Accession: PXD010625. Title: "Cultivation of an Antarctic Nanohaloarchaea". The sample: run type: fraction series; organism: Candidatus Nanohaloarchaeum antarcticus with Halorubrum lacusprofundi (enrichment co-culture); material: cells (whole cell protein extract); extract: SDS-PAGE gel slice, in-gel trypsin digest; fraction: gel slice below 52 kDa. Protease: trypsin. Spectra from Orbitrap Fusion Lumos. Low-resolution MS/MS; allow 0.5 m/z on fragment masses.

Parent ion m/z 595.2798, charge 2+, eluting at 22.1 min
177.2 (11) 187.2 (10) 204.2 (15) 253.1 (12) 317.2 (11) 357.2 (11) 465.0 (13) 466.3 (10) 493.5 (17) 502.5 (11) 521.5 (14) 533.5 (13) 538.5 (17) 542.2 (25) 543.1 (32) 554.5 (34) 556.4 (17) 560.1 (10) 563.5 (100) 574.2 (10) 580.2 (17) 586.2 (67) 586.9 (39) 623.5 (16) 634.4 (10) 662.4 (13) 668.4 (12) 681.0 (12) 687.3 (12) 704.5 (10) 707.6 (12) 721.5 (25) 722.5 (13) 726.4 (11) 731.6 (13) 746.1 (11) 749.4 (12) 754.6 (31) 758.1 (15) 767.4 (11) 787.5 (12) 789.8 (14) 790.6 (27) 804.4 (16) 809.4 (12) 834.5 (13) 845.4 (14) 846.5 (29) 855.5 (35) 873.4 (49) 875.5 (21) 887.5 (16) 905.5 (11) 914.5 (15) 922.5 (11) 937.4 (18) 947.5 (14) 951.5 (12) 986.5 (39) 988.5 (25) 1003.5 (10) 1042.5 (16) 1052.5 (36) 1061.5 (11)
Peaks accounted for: 204.2 [y2 +GK], 317.2 [y3 +I], 634.4 [y6 +STE], 790.6 [y8 +GV], 937.4 [y9 +M(ox)], 1052.5 [y10 +D], 253.1 [b2 +HD], 556.4 [b5 +M(ox)GV], 873.4 [b8 +STE], 986.5 [b9 +I], 187.2 [y2-17], 726.4 [b7-18], 845.4 [a8], 586.2 [p-18^2]
Candidate sequences: {"HDM(ox)GVSTEIGK": "98%"}
Chemical formula: C48H80N14O19S; Calculated monoisotopic mass: 1188.5445 Da; Precursor error: +0.5 ppm; Cleavages seen: 6 of 10; Measured neutral mass: 1188.545 Da